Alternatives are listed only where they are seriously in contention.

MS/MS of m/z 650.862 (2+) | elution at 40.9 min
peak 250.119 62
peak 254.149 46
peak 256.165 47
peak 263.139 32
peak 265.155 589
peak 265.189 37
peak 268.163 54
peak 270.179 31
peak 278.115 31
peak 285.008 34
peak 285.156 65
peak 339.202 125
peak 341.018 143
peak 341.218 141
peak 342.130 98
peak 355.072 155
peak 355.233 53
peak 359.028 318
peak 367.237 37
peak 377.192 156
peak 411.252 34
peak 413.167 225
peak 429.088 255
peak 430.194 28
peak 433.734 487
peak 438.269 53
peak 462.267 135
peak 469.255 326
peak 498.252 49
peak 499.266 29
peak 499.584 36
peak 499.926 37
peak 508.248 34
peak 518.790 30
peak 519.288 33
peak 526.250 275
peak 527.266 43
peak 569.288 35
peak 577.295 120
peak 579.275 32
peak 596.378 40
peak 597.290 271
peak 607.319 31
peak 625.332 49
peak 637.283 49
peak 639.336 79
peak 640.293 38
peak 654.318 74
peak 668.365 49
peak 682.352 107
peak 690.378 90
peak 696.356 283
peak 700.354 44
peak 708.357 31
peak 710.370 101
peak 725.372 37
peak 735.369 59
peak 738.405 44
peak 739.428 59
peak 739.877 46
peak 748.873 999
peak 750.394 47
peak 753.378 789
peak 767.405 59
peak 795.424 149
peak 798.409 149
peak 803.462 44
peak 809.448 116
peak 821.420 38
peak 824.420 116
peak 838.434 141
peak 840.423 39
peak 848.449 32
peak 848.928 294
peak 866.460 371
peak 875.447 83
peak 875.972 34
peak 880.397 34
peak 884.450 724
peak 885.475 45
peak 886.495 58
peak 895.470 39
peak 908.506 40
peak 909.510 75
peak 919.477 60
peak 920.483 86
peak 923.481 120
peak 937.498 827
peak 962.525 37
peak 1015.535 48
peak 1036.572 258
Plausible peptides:
1. VQLPDEAIAVVF (confidence 99%)
Modifications: none
Elemental formula: C61H97N13O18
Calculated mass: 1299.7075 Da
Bonds covered: 6 of 11
Source protein: histidine kinase (MXAN_5715, Q1D0H0)
Location: 269-280
Taxon: Myxococcus xanthus
Neutral mass: 1299.709 Da
Cleavage: one end was not made by the enzyme
Order not shown by the fragments: V1-L3, D5-A7, V11-F12
Ions assigned: 265.155 y2, 341.218 b3, 438.269 b4, 753.378 b7, 866.460 b8, 937.498 b9, 1036.572 b10, 735.369 b7-18, 848.449 b8-18, 256.165 int AIA, 270.179 int AVV, 339.202 int QLP, 342.130 int PDE, 355.233 int AIAV, 413.167 int PDEA, 526.250 int PDEAI, 597.290 int PDEAIA

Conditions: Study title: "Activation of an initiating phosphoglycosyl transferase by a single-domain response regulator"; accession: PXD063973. Sample source (organism): Myxococcus xanthus DK 1622. The sample: strain: DK1622 background; material: cells. The peptides result from digestion with trypsin. Run on Orbitrap Exploris 480, fragmented with HCD.